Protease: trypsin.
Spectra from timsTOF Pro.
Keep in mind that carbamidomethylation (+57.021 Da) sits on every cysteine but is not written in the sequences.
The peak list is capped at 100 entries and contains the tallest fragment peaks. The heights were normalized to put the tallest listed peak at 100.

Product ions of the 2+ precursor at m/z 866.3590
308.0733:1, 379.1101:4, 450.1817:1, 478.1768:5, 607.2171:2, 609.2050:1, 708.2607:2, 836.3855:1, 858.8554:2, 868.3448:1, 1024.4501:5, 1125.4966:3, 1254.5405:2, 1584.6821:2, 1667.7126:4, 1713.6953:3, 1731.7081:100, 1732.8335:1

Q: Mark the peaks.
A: p+ (1731.71), b4+ (478.18), y9+ (1024.45), b3+ (379.11), y10+ (1125.50), b5+ (607.22), b6+ (708.26), y11+ (1254.54), y14+ (1584.68), a4+ (450.18), y7+ (836.39), b2+ (308.07)

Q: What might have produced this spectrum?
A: M(+15.99)CAVETGMNNNAFEK
Certainty: 0.99

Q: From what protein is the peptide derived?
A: Albumin domain-containing protein (A0A8K9UW56, Oncorhynchus mykiss), residues 663 to 677; it is shared, with other genes numbering 5.